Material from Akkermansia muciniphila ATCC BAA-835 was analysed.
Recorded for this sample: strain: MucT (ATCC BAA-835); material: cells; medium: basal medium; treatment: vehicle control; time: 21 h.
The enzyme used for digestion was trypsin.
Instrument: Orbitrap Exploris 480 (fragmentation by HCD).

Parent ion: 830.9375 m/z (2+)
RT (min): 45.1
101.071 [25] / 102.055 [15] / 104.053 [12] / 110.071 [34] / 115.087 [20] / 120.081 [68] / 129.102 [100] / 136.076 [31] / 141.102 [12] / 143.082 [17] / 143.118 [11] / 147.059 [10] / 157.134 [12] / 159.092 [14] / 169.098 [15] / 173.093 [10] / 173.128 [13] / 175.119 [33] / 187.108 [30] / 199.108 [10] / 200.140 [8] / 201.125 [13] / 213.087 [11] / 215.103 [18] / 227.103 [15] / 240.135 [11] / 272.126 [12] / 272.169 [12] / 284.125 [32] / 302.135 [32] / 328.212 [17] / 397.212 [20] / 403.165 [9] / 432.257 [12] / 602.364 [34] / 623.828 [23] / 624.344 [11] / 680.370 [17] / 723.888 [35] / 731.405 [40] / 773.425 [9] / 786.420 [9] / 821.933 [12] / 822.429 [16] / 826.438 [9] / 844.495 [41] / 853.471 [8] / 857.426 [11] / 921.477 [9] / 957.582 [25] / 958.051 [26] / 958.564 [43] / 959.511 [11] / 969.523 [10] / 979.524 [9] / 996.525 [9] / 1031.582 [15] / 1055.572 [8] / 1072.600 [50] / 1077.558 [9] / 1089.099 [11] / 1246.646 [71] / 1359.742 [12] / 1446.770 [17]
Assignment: DVSLC(pam)DLLEGLKER (highly likely, 90%)
Error: +6.2 ppm; From protein: Biosynthetic arginine decarboxylase (speA, B2UM33); Taxon: Akkermansia muciniphila
Identified fragments: 175.119 (y1) | 432.257 (y3) | 602.364 (y5) | 731.405 (y6) | 844.495 (y7) | 957.582 (y8) | 1072.600 (y9) | 1246.646 (y10) | 623.828 (y10++) | 1359.742 (y11) | 680.370 (y11++) | 1446.770 (y12) | 723.888 (y12++) | 773.425 (y13++) | 215.103 (b2) | 302.135 (b3) | 1055.572 (y9-NH3) | 284.125 (b3-H2O) | 397.212 (b4-H2O) | 187.108 (a2) | 821.933 (parent-H2O++) | 822.429 (parent-NH3++) | 173.128 (int. SL-CO) | 201.125 (int. SL) | 403.165 (int. LC(pam)D) | 102.055 (imm E)